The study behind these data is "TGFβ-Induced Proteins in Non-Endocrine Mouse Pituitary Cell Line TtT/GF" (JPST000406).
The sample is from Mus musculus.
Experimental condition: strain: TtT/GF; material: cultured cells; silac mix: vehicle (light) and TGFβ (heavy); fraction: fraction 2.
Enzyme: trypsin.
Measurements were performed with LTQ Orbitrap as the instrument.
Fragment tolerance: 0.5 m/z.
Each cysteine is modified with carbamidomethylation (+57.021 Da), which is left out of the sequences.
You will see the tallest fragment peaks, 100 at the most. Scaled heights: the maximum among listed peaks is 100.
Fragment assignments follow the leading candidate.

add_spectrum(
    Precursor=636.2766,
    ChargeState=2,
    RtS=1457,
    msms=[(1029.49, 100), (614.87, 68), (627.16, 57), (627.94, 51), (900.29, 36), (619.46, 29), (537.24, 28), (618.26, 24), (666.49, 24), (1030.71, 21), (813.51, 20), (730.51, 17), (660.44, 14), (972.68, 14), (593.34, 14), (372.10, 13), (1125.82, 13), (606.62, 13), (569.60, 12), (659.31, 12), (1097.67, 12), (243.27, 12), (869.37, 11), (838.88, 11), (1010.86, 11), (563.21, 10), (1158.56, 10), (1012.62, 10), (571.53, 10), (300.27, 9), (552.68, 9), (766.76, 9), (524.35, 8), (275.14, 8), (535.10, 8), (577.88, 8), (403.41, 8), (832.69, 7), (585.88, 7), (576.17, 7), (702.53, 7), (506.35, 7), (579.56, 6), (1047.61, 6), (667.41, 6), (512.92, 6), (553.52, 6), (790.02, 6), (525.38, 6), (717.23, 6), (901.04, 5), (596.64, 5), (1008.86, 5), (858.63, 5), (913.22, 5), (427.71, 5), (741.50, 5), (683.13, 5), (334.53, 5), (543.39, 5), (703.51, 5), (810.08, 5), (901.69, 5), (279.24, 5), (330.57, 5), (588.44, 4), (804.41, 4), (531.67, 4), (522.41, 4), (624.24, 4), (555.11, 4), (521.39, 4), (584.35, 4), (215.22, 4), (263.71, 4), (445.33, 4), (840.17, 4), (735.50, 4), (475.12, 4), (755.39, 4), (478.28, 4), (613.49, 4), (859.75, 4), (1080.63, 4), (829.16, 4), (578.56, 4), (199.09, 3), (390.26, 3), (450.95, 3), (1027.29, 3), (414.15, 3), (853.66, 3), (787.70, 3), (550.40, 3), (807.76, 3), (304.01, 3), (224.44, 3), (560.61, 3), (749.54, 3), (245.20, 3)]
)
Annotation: 1029.49 is y8; 627.16 is precursor-H2O 2+; 900.29 is y7; 537.24 is y4; 666.49 is y5; 813.51 is y6; 372.10 is b3; 606.62 is b5; 243.27 is b2; 1158.56 is y9; 667.41 is y5 isotope; 588.44 is b5-H2O; 215.22 is a2; 735.50 is b6
Match: IEESFETCEK (0.99)
Chemical formula: C53H82N12O22S
Error: -0.1 ppm
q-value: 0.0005
Protein: Tyrosine-protein kinase Fer (Fer, P70451)
Protein positions: 337-346
Taxon: Mus musculus
Measured neutral mass: 1270.539 Da
Stretches of unproven order: T7-K10